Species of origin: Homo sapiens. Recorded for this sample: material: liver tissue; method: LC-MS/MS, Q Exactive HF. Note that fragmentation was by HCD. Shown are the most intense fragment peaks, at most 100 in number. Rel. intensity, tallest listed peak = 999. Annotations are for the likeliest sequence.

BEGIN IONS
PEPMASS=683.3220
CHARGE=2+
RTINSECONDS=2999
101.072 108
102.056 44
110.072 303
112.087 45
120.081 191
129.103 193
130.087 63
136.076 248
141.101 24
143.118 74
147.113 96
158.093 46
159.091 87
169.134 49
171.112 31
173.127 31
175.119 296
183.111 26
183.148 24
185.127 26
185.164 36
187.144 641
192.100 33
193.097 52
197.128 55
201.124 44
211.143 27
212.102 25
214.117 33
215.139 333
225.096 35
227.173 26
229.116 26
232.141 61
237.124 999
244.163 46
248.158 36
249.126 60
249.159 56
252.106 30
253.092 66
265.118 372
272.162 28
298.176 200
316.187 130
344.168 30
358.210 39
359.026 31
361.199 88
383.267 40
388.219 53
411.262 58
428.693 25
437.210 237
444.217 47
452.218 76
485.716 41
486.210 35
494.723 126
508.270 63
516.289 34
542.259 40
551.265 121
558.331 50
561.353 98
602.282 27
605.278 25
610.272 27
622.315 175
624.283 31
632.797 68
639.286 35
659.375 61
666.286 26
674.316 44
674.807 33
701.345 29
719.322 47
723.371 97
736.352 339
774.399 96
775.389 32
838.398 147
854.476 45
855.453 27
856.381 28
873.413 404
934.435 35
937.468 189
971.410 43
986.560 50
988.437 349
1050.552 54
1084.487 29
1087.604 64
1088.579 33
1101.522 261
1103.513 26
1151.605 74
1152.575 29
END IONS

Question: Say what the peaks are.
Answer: 110.072 [immonium H]; 112.087 [immonium R-NH3]; 120.081 [immonium F]; 136.076 [immonium Y]; 158.093 [y(1)-NH3]; 159.091 [immonium W]; 175.119 [y(1)]; 201.124 [internal LD-CO]; 225.096 [internal DH-CO]; 229.116 [internal LD]; 237.124 [a(2)]; 253.092 [internal DH]; 265.118 [b(2)]; 361.199 [y(2)]; 428.693 [y(6)-NH3^2]; 437.210 [y(6)^2]; 485.716 [y(7)-H2O^2]; 486.210 [y(7)-NH3^2]; 494.723 [y(7)^2]; 508.270 [y(3)]; 542.259 [y(8)-H2O^2]; 551.265 [y(8)^2]; 605.278 [y(4)-NH3]; 622.315 [y(4)]; 624.283 [y(9)-NH3^2]; 632.797 [y(9)^2]; 674.316 [p-H2O^2]; 674.807 [p-NH3^2]; 719.322 [y(5)-NH3]; 736.352 [y(5)]; 856.381 [y(6)-NH3]; 873.413 [y(6)]; 971.410 [y(7)-NH3]; 988.437 [y(7)]; 1084.487 [y(8)-NH3]; 1101.522 [y(8)]

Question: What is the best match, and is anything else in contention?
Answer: TYLDHNNFWR
Est. probability: 99%
Not ruled out: none

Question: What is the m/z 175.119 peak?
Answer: m/z 175.119, ion y(1), the last residue (R), charge 1+.

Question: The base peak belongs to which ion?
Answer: mz=237.124; ion=a(2); description=the first 2 residues (TY), charge 1+, minus CO

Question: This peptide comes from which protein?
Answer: Amine oxidase [flavin-containing] B (MAOB, P27338), residues 111 to 120.